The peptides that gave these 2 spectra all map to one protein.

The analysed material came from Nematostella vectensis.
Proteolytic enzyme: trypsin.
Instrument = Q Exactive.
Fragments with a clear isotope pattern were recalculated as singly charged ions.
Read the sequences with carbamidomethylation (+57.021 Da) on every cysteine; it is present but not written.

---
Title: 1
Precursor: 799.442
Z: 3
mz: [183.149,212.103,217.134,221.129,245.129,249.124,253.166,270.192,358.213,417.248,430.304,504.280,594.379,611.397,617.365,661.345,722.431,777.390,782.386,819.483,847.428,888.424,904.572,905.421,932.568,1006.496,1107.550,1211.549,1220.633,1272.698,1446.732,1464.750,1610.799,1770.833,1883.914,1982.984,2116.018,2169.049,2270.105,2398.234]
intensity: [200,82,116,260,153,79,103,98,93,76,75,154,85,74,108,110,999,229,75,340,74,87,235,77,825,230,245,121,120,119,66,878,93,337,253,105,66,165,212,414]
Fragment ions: 217.134 PF-28 internal | 245.129 PF internal | 253.166 b2-17 | 270.192 b2 | 358.213 IPF internal | 417.248 y4 | 504.280 y5 | 594.379 b5 | 617.365 y6 | 722.431 b6 | 777.390 y7 | 819.483 b7 | 888.424 y8-17 | 904.572 a8 | 932.568 b8 | 1006.496 y9 | 1107.550 y10 | 1220.633 y11 | 1446.732 y13-18 | 1464.750 y13
Putative IDs: {"LRPLNQPIPFLTTQCISAAQK": "99%"}

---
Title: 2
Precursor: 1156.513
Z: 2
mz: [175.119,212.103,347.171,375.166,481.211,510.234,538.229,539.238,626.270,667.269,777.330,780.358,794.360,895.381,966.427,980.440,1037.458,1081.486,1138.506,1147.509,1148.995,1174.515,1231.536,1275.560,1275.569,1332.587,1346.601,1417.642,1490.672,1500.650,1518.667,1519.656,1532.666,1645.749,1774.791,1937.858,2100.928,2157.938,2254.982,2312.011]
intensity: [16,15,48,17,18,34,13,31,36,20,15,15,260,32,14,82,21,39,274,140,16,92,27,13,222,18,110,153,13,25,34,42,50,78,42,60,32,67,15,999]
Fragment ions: 175.119 y1 | 212.103 b3 | 347.171 a4 | 375.166 b4 | 481.211 PGYY internal | 510.234 a5 | 538.229 b5 | 539.238 y4 | 626.270 y5 | 667.269 b6 | 777.330 y7-17 | 780.358 b7 | 794.360 y7 | 895.381 b8 | 966.427 b9 | 980.440 y8 | 1037.458 b10 | 1081.486 y9 | 1138.506 y10 | 1147.509 p-18^2+ | 1174.515 b11 | 1231.536 b12 | 1275.569 y11 | 1332.587 b13 | 1346.601 y12 | 1417.642 y13 | 1490.672 a14 | 1500.650 b14-18 | 1518.667 b14 | 1532.666 y14 | 1645.749 y15 | 1774.791 y16 | 1937.858 y17 | 2100.928 y18 | 2157.938 y19 | 2254.982 y20 | 2312.011 p
Putative IDs: {"GPGYYELDAAHGTWPASGFCR": "99%"}

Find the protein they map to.
3-keto-disaccharide hydrolase domain-containing protein (NEMVEDRAFT_v1g246689, A7SQ30).

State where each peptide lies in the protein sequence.
GPGYYELDAAHGTWPASGFCR (401-421), LRPLNQPIPFLTTQCISAAQK (563-583).

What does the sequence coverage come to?
The coverage comes to 42 of 748 residues, or 6%.